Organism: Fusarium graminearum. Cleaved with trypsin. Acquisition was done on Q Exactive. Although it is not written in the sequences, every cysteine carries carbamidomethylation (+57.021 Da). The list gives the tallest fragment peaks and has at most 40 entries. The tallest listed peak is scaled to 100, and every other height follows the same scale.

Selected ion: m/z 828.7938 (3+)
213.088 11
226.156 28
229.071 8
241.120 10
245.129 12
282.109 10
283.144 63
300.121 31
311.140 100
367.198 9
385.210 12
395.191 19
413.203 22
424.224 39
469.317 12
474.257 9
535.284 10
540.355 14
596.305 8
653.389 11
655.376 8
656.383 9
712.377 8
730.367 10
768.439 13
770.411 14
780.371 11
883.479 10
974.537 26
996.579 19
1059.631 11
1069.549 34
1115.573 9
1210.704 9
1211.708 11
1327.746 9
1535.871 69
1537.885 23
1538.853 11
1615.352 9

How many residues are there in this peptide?
Length: 22 residues.

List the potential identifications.
YFILPDSLPLDTLLIDDAPKPK [confident]

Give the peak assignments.
469.317 y4
540.355 y5
655.376 y6
770.411 y7
883.479 y8
996.579 y9
1210.704 y11
1535.871 y14
768.439 y14^2
974.537 y18^2
311.140 b2
424.224 b3
226.156 y2-18
283.144 a2
213.088 int(PD)
282.109 int(PDS-18)
300.121 int(PDS)
413.203 int(LPDS)
653.389 int(PLDTLL)
1211.708 y11 13C

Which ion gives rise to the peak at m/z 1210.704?
m/z: 1210.704 | Ion: y11 | Description: the last 11 residues (TLLIDDAPKPK), charge 1+